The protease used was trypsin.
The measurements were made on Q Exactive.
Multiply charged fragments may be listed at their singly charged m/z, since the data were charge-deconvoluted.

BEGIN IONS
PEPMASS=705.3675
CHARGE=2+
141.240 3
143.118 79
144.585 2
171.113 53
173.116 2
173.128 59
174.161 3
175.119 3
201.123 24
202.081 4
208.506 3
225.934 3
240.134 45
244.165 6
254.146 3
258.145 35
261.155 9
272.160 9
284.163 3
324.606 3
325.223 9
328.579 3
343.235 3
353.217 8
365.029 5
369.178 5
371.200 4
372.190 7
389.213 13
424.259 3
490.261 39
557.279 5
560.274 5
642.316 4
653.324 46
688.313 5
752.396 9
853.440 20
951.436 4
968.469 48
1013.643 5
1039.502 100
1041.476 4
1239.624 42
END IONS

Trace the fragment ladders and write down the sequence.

At charge 2+, a precursor m/z of 705.3675 gives a neutral mass of 1408.720 Da.

From a start of water plus a proton (19.018), the y ions read from the C-terminal end:
y2 261.155: +242.137 = a gap (could be E + L/I, or K + N, in either order)
y3 389.213: +128.058 = Q
y4 490.261: +101.048 = T
y5 653.324: +163.063 = Y
y6 752.396: +99.072 = V
y7 853.440: +101.044 = T
y8 968.469: +115.029 = D
y9 1039.502: +71.033 = A
y11 1239.624: +200.122 = a gap (could be L/I + S, or T + V, in either order)
Subtract the last y ion from the whole peptide (MH+): 170.10 = a gap (could be A + V, or G + L/I, in either order)

Take a proton (1.007) as the start and read the b series from the N-terminus:
b2 171.113: +170.106 = a gap (could be A + V, or G + L/I, in either order)
b3 258.145: +87.032 = S

From b 258.145, y 1039.502 and the neutral mass: 113.09 = L/I

Result: <170.106>SLADTVYTQ<242.137>, incomplete where a mass is shown. Read L as L or I.

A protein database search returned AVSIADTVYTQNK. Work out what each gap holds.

- AV: calculated 170.106, observed 170.106
- NK: calculated 242.138, observed 242.137
Peptide mass: 1408.720 Da (calculated).

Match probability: 0.99
Annotation:
m/z 143.118: a(2)
m/z 171.113: b(2)
m/z 173.128: internal SI-CO
m/z 201.123: internal SI
m/z 240.134: b(3)-H2O
m/z 258.145: b(3)
m/z 261.155: y(2)
m/z 272.160: internal SIA
m/z 353.217: b(4)-H2O
m/z 371.200: y(3)-H2O
m/z 372.190: y(3)-NH3
m/z 389.213: y(3)
m/z 424.259: b(5)-H2O
m/z 490.261: y(4)
m/z 653.324: y(5)
m/z 752.396: y(6)
m/z 853.440: y(7)
m/z 951.436: y(8)-NH3
m/z 968.469: y(8)
m/z 1039.502: y(9)
m/z 1239.624: y(11)